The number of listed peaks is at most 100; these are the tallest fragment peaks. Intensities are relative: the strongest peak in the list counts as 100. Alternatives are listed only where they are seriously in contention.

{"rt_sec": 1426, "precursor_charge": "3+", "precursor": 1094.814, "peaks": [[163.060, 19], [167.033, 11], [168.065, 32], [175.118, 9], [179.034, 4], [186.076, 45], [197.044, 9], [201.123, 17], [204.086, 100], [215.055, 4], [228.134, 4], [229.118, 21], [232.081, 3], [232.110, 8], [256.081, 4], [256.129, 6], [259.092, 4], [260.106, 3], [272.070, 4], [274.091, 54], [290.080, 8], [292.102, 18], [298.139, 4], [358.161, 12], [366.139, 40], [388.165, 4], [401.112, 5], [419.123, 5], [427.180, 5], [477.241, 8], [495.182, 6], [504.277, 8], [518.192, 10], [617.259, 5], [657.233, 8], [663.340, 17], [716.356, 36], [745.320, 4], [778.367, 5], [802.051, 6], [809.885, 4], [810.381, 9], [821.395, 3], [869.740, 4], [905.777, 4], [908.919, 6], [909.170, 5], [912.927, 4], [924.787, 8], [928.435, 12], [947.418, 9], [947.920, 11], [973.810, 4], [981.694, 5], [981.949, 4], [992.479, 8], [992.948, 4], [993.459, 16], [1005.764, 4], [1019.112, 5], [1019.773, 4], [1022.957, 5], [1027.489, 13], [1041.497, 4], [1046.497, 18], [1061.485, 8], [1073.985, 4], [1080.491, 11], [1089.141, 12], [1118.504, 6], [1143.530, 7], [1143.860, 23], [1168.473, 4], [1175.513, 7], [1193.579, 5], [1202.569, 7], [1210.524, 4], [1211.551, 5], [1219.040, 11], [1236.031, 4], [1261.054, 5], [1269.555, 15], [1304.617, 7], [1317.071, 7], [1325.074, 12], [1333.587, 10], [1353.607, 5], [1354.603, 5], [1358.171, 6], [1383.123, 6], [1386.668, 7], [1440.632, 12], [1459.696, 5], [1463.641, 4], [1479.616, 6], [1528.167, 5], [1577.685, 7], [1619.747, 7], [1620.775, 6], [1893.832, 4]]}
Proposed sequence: VEEC[Carbamidomethyl]VQTSNNN[Deamidated]ISTQHSC[Carbamidomethyl]LSSQDSVNTSR (favoured, 70%) or VEEC[Carbamidomethyl]VQTSNN[Deamidated]NISTQHSC[Carbamidomethyl]LSSQDSVNTSR (outside chance, 20%)
The doubt is over which residue is modified.
Measured neutral mass: 3281.420 Da
Peak labels (top candidate): y1 +R at 175.12 | y4 +NTS at 477.24 | y6 +SV at 663.34 | y7 +D at 778.37 | y9 +SQ at 993.46 | y10 +S at 1080.49 | y11 +L at 1193.58 | y12 +C[Carbamidomethyl] at 1353.61 | y13 +S at 1440.63 | y17 at 1893.83 | y17(2+) at 947.42 | y19(2+) +N[Deamidated]I at 1061.49 | y20(2+) +N at 1118.50 | y21(2+) +N at 1175.51 | y22(2+) +S at 1219.04 | y23(2+) +T at 1269.56 | y24(2+) +Q at 1333.59 | y25(2+) +V at 1383.12 | b2 +VE at 229.12 | b3 +E at 358.16 | b4 +C[Carbamidomethyl] at 518.19 | b5 +V at 617.26 | b6 +Q at 745.32 | b14 at 1577.69 | y22-NH3(2+) at 1210.52 | y23-NH3(2+) at 1261.05 | y24-NH3(2+) at 1325.07 | a2 at 201.12 | parent-NH3(3+) at 1089.14 | internal C[Carbamidomethyl]VQ at 388.17 | internal EEC[Carbamidomethyl]-H2O at 401.11 | internal EEC[Carbamidomethyl] at 419.12 | y17(2+) M+1 at 947.92 | y12 M+1 at 1354.60

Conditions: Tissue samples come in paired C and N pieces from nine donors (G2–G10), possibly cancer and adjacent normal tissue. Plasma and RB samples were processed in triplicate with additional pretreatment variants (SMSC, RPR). Digestion enzyme: trypsin. Fragmentation | HCD.